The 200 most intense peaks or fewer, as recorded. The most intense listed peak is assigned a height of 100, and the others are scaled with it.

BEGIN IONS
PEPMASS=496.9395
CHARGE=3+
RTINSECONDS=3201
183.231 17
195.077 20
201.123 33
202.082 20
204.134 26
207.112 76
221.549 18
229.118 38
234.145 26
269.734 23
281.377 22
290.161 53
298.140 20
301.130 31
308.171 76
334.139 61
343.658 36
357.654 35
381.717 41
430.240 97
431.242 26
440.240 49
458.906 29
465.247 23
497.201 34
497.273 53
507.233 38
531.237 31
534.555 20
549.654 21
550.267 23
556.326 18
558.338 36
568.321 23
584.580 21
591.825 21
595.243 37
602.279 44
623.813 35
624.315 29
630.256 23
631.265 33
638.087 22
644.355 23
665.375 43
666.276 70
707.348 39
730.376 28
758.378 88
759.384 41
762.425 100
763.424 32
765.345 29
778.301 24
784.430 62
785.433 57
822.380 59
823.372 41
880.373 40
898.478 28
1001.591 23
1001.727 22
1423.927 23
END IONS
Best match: GLHYQKPPHVQGK - 0.90
Mods: none | Molecular formula: C68H105N21O17 | Cleavages seen: 6 of 12 | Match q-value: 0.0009 | Source protein: dTDP-4-dehydrorhamnose 3,5-epimerase (rfbC, Q8KFM0)
Ion assignments:
mz,ion
204.134,y2
568.321,y5
665.375,y6
762.425,y7
381.717,y7++
440.240,y11+++
308.171,b3
290.161,b3-H2O
763.424,y7 iso1
Apparently also in the isolation window: IKNSFNPEKPGTR (3+, m/z 496.60): y4 430.240, y5 558.338, y7 784.430, y8 898.478

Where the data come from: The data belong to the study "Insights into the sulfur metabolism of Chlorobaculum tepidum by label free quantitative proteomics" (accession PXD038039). Source species: Chlorobaculum tepidum TLS. Recorded for this sample: material: whole cell lysate; time: 20 hours post incubation. Cleaved with trypsin. Fragmentation = HCD.